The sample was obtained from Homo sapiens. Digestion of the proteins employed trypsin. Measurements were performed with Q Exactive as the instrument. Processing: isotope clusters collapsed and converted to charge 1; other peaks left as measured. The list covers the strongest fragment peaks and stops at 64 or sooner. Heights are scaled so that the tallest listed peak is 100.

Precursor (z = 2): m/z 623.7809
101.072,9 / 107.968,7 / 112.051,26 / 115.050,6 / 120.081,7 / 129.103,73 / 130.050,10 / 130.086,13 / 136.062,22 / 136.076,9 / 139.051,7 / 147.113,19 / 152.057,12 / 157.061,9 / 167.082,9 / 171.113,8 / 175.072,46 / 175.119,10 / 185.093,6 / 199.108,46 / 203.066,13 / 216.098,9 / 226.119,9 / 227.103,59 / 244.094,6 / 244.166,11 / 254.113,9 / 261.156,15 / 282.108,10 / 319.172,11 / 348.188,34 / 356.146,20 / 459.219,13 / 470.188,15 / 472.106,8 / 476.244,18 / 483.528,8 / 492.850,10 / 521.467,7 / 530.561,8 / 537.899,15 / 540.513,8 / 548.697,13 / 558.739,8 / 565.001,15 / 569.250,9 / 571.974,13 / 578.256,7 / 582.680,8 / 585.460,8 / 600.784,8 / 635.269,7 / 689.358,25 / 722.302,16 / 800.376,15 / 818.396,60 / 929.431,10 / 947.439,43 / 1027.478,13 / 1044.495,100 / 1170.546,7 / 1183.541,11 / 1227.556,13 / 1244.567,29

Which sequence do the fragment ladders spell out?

The precursor's neutral mass is 1245.547 Da, given m/z 623.7809 and charge 2+.

From the C-terminus, the y series, with water plus one proton (19.018) as its origin:
y1 147.113: +128.095 = K
y2 261.156: +114.043 = N
y3 348.188: +87.032 = S
y4 476.244: +128.056 = Q
y6 689.358: +213.114 = possibly G + R, or N + V
y7 818.396: +129.038 = E
y8 947.439: +129.043 = E
y9 1044.495: +97.056 = P
Gap from the last y ion to MH+: 202.06 = possibly A + M, or C + V, or D + S

Together the steps give (202.06 Da)PEE(213.114 Da)QSNK, with each open stretch written as its mass.

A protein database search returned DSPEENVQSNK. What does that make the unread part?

The gap of 202.06 is DS, calculated 202.059.
The gap of 213.114 is NV, calculated 213.111.
The whole peptide comes to 1245.547 Da, against 1245.547 measured.

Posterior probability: 99%
Peak labels:
101.07,Imm-Q
129.10,y1-18
130.09,y1-17
147.11,y1
167.08,SP-18 internal
175.07,a2
185.09,SP internal
199.11,PE-28 internal
203.07,b2
216.10,QS internal
227.10,PE internal
244.09,EN internal
261.16,y2
282.11,b3-18
348.19,y3
356.15,PEE internal
459.22,y4-17
470.19,PEEN internal
476.24,y4
689.36,y6
818.40,y7
929.43,y8-18
947.44,y8
1027.48,y9-17
1044.50,y9